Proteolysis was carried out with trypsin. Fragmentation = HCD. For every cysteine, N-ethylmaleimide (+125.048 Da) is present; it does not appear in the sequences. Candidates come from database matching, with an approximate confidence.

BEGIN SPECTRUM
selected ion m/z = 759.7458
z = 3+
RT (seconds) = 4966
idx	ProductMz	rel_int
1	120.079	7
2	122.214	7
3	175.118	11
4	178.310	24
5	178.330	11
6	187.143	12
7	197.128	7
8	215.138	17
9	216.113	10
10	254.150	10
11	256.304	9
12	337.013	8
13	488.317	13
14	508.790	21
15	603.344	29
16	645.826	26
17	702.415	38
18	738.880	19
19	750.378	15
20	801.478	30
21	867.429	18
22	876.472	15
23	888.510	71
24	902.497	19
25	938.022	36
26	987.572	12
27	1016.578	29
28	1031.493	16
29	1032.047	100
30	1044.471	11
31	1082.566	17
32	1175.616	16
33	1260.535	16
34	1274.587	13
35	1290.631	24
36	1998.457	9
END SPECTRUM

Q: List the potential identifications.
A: LTGMAFRVPTTDVSVVDLTVR (99%)

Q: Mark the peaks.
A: [(175.118, "y1 +R"), (488.317, "y4 +LTV"), (603.344, "y5 +D"), (702.415, "y6 +V"), (801.478, "y7 +V"), (888.510, "y8 +S"), (987.572, "y9 +V"), (902.497, "y16²⁺"), (938.022, "y17²⁺ +A"), (1032.047, "y19²⁺ +GM"), (1082.566, "y20²⁺ +T"), (215.138, "b2 +LT"), (876.472, "b8"), (1175.616, "b11 +PTT"), (645.826, "b12²⁺ +D"), (738.880, "b14²⁺ +VS"), (197.128, "b2-H2O"), (254.150, "b3-H2O"), (187.143, "a2"), (120.079, "imm(F)")]

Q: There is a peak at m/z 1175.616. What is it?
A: m/z 1175.616, ion b11, the first 11 residues (LTGMAFRVPTT), charge 1+.